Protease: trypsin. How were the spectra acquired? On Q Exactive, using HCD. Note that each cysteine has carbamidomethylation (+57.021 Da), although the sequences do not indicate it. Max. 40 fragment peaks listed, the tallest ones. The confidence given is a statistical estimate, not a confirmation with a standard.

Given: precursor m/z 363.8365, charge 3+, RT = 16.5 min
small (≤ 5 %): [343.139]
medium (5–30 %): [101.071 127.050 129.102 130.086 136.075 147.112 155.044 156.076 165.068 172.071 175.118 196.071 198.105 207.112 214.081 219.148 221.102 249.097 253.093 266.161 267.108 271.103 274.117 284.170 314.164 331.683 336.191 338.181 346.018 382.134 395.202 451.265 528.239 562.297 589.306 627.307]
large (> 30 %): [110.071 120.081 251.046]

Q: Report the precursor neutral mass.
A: 1088.488 Da = 3 × (m/z − 1.00728).

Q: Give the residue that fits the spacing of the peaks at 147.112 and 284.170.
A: The residue mass of histidine (H) is 137.059, which matches the gap of 137.058.

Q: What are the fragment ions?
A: 110.071 = imm(H), 120.081 = imm(F), 129.102 = y1-H2O, 130.086 = y1-NH3, 147.112 = y1, 155.044 = b2-NH3, 172.071 = b2, 198.105 = y3-H2O²⁺, 207.112 = y3²⁺, 249.097 = internal EH-H2O, 266.161 = y2-H2O, 267.108 = internal EH, 284.170 = y2, 382.134 = internal DEH, 395.202 = y3-H2O, 528.239 = y4, 627.307 = y5

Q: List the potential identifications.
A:
1. GNGSFVDEHK | high, 99%

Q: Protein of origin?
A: Dihydrolipoyl dehydrogenase (DASC09_015950, A0AAV5QH61, Saccharomycopsis crataegensis), residues 137 to 146.